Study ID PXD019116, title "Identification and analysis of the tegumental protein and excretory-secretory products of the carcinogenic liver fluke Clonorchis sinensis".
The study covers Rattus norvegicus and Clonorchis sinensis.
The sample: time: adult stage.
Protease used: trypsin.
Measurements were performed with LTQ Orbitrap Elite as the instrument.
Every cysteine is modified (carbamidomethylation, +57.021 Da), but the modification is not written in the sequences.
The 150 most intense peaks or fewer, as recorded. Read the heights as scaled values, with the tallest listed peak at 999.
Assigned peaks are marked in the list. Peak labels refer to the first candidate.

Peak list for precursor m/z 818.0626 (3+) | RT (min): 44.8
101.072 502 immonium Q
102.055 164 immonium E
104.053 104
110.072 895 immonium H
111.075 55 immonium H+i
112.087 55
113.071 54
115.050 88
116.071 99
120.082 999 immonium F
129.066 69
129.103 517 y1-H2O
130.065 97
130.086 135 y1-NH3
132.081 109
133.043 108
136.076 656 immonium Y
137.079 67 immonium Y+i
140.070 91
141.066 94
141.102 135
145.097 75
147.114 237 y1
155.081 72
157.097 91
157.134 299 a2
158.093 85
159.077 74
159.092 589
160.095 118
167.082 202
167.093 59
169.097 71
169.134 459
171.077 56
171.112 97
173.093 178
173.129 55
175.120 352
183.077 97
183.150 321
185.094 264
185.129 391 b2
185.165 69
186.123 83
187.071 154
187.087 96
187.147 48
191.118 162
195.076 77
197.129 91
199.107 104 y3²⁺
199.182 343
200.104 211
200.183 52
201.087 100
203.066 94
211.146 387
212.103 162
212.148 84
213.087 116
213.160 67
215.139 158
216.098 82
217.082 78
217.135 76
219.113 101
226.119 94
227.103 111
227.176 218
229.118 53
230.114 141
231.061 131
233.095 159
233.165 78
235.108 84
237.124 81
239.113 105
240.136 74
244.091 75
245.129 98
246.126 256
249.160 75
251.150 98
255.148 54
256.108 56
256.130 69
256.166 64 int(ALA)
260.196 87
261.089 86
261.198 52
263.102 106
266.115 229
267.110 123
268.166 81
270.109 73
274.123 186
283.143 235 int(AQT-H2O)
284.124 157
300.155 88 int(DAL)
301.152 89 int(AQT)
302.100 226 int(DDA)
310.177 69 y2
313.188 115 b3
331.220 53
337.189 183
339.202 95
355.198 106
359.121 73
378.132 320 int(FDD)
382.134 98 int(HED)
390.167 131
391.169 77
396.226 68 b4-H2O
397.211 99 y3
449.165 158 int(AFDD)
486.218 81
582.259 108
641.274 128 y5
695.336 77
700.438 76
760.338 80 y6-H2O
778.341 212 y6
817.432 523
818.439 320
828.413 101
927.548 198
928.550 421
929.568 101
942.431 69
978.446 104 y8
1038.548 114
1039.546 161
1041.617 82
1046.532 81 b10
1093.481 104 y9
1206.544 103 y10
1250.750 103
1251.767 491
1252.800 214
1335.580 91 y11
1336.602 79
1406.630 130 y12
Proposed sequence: LAQTAFDDALAELDSLHEDSYK
How sure: 99%
Molecular formula: C107H162N26O40
Calculated monoisotopic mass: 2451.1442 Da
Precursor mass error: +8.9 ppm
Cleavages seen: 12 of 21
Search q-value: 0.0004
Measured neutral mass: 2451.166 Da